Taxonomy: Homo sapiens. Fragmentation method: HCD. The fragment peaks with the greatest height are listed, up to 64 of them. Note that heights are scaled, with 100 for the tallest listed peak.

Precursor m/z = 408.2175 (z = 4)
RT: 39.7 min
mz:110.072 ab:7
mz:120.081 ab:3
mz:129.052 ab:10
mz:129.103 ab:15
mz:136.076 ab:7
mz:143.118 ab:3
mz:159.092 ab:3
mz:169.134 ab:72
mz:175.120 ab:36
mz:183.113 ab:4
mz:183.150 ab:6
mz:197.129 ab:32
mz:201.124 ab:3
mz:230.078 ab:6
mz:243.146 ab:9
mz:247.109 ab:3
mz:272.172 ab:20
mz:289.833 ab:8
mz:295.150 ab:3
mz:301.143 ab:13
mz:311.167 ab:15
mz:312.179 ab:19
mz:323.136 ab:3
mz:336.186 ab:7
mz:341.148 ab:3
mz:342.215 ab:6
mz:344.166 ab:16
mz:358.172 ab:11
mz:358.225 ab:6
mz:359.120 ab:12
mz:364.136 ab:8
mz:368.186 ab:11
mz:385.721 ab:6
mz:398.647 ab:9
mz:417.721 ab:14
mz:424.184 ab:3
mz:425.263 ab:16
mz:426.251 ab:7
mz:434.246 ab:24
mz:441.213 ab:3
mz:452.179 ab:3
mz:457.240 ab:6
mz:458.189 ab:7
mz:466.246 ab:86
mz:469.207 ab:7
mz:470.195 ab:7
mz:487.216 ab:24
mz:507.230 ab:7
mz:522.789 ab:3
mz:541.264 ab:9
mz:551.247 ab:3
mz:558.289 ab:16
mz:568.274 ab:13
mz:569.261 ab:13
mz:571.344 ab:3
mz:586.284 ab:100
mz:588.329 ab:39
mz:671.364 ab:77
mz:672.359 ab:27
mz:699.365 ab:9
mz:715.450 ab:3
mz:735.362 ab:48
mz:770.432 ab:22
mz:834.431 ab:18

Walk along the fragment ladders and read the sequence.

The precursor, m/z 408.2175 with charge state 4+, has neutral mass 1628.841 Da.

The y series is read from the C-terminus and starts from water plus a proton (19.018):
y1 175.120: +156.102 = R
y2 312.179: +137.059 = H
y3 425.263: +113.084 = L/I
y4 588.329: +163.066 = Y
y5 735.362: +147.033 = M(+15.99)
y6 834.431: +99.069 = V
Delta mass, final y ion to intact peptide (MH+): 795.42 = a gap, not read here

Reading from the N-terminal end, the b series starts at a proton (1.007):
b2 243.146: +242.139 = maybe E + L/I, or K + N; order not shown
b3 358.172: +115.026 = D
b4 487.216: +129.044 = E
b5 586.284: +99.068 = V
b6 699.365: +113.081 = L/I

Between the cleavages of b 699.365 and y 834.431, by the precursor mass: 97.06 = P

Reading, N- to C-terminus: {242.139}DEVLPVM[Oxidation]YLHR (unresolved stretches are given as masses). Mass does not tell L from I, so L stands for either.

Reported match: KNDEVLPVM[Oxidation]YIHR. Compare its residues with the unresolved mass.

242.139 Da is KN, whose residues add up to 242.138.
Whole peptide: calculated 1628.834 Da, measured 1628.841.

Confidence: 99%
Annotated peaks: 110.072 [immonium H]; 136.076 [immonium Y]; 169.134 [internal PV-CO]; 175.120 [y(1)]; 197.129 [internal PV]; 230.078 [internal ND]; 243.146 [b(2)]; 247.109 [internal VM[Oxidation]]; 295.150 [y(2)-NH3]; 311.167 [y(7)+++]; 312.179 [y(2)]; 336.186 [y(5)-CH4SO++]; 341.148 [b(3)-NH3]; 344.166 [internal PVM[Oxidation]]; 358.172 [b(3)]; 359.120 [internal NDE]; 368.186 [y(5)++]; 385.721 [y(6)-CH4SO++]; 417.721 [y(6)++]; 425.263 [y(3)]; 434.246 [y(7)-CH4SO++]; 458.189 [internal NDEV]; 466.246 [y(7)++]; 469.207 [b(4)-H2O]; 470.195 [b(4)-NH3]; 487.216 [b(4)]; 507.230 [internal PVM[Oxidation]Y]; 522.789 [y(8)++]; 558.289 [a(5)]; 568.274 [b(5)-H2O]; 569.261 [b(5)-NH3]; 586.284 [b(5)]; 588.329 [y(4)]; 671.364 [y(5)-CH4SO]; 699.365 [b(6)]; 735.362 [y(5)]; 770.432 [y(6)-CH4SO]; 834.431 [y(6)]